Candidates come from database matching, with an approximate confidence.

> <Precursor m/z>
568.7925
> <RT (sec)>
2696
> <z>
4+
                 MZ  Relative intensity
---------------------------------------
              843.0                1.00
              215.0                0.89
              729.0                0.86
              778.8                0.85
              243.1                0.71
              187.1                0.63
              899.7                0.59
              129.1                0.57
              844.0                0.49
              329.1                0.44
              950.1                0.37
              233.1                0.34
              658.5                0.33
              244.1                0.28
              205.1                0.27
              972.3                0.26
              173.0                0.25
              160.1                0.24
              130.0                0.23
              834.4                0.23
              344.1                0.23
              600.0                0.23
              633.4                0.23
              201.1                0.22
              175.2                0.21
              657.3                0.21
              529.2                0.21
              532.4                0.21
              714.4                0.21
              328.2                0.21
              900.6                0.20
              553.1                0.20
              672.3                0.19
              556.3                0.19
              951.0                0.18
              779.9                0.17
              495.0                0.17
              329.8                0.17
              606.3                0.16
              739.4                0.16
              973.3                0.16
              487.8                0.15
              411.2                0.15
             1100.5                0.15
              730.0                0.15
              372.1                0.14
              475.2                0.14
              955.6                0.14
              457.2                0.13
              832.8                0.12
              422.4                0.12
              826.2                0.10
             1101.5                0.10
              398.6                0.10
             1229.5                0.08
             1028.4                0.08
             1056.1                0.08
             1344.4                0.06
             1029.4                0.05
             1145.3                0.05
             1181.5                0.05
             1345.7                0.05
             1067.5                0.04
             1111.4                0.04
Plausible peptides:
* IEMTLEVLNEKEADERPAGK	99%
Modified residues: none
Elemental formula: C96H162N26O35S
Calculated mass: 2271.1417 Da
Matched intensity: 55%
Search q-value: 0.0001
Precursor neutral mass: 2271.141 Da
Stretches of unproven order: I1-E2, A13-D14, E15-R16, P17-K20
Peak labels: y1-H2O+ 129.1; y2-NH3+ or y4++ 187.1; a2+ 215.0; b2+ 243.1; y6++ 329.1; y4+ 372.1; y8++ 422.4; b4-H2O+ 457.2; b4+ 475.2; y16+++ 600.0; y11-H2O++ 606.3; y6+ 657.3; y12++ 672.3; y13++ 729.0; y14++ 778.8; y15++ 843.0; y16++ 899.7; y17++ 950.1; y9+ 972.3; y9+ 13C 973.3; y10+ 1100.5; y10+ 13C 1101.5; y11+ 1229.5

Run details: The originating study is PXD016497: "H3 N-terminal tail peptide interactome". Derived from Xenopus laevis. The sample: material: egg extract; extract: biotinylated H3.3 N-terminal tail peptide pull-down, streptavidin beads. Enzymatic digestion was performed using trypsin. MS/MS on Orbitrap Fusion, fragmentation by HCD. Fragments were measured at unit resolution, so match them within 0.5 m/z.